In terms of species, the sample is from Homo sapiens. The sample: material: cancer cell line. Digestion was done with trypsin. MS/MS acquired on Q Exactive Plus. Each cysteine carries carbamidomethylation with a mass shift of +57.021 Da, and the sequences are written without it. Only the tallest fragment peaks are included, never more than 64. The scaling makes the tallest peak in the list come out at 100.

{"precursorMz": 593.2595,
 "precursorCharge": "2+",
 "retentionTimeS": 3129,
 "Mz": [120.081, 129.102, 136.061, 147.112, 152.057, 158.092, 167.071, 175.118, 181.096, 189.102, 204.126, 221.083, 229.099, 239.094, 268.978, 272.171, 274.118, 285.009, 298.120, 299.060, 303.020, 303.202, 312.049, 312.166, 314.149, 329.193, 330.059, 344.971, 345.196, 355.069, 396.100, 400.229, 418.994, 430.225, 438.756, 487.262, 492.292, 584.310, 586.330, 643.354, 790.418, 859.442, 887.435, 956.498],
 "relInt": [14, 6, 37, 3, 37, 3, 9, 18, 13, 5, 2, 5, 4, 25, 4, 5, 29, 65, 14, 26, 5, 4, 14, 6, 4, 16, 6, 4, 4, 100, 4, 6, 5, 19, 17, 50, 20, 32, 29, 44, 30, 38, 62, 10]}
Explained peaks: y1 = 175.12; y3 = 329.19; y4 = 400.23; y5 = 487.26; y6 = 586.33; y7 = 643.35; y8 = 790.42; b2 = 229.10; b3 = 396.10; y1-NH3 = 158.09; y3-NH3 = 312.17; y9-H3PO4 = 859.44; y9-H3PO4 2+ = 430.23; y10-H3PO4 = 956.50; b3-H3PO4 = 298.12; immonium F = 120.08
Hits:
#1 MPS[Phospho]FGVSAPGR [99%]
PTMs: phosphorylation on S3
Monoisotopic mass: 1184.5049 Da
Precursor error: -0.4 ppm
Matched intensity: 36%
Cleavages seen: 8 of 10
From protein: Protein AHNAK2 (AHNAK2, Q8IVF2)
Organism: Homo sapiens
Order not shown by the fragments: M1-P2, P9-G10